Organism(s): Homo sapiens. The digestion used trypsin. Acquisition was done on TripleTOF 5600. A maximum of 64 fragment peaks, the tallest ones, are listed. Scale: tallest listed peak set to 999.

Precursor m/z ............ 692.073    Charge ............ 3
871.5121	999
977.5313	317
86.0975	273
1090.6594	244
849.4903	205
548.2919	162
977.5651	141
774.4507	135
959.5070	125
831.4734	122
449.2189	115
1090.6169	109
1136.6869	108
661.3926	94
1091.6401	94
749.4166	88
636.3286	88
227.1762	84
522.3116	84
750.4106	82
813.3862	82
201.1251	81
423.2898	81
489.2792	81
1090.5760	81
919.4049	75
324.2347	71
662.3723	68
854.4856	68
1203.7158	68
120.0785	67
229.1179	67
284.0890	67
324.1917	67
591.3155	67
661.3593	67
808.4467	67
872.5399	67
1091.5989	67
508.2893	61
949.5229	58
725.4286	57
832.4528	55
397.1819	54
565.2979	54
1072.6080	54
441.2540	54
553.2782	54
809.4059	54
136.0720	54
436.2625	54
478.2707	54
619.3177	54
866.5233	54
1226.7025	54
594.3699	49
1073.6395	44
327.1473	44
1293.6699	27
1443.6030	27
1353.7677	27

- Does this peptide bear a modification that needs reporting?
  No, none.

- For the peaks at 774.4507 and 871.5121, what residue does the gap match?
  Taking the difference yields 97.0614, in agreement with proline (P), residue mass 97.0528.

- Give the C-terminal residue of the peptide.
  Lysine (K)

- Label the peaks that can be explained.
  449.2189: y4, 548.2919: y5, 661.3593: y6, 774.4507: y7, 871.5121: y8, 436.2625: y8++, 229.1179: b2, 750.4106: b7, 849.4903: b8, 977.5313: b9, 489.2792: b9++, 1090.6169: b10, 1203.7158: b11, 854.4856: y8-NH3, 324.1917: b3-H2O, 619.3177: b6-H2O, 831.4734: b8-H2O, 1072.6080: b10-H2O, 201.1251: a2, 227.1762: internal LI, 86.0975: L/I immonium

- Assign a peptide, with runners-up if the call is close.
  EVLASHLVQLIPILVNGMK - 0.99

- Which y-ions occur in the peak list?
  y4, y5, y6, y7 and y8.